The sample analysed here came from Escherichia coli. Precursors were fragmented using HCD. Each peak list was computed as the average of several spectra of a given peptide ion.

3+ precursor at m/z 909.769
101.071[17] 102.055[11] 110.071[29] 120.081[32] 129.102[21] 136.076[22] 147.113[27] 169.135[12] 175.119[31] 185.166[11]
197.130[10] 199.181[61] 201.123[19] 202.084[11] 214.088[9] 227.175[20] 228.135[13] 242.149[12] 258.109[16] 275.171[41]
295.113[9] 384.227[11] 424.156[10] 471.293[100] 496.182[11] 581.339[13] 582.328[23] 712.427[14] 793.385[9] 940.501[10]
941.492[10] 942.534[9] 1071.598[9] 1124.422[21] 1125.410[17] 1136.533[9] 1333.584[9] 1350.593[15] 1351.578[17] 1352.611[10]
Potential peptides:
#1 IIN(deam)GGEHADNN(deam)VDIQEFM(ox)IQPVGAK (confidence 50%)
#2 IIN(deam)GGEHADN(deam)NVDIQEFM(ox)IQPVGAK (confidence 40%)
These differ only in where the modification sits.
What each peak is, taking the likeliest candidate:
147.11 y(1)
275.17 y(3)
471.29 y(5)
1136.53 y(20)^2
227.18 b(2)
793.39 b(8)
1351.58 b(13)
129.10 y(1)-H2O
201.12 y(2)-NH3
582.33 y(6)-NH3
942.53 y(9)-CH4SO
1071.60 y(10)-CH4SO
199.18 a(2)
169.14 internal PV-CO
197.13 internal PV
228.14 internal VGA
242.15 internal IQ
258.11 internal QE
295.11 internal FM(ox)
424.16 internal EFM(ox)
101.07 imm(Q)
102.06 imm(E)
110.07 imm(H)
120.08 imm(F)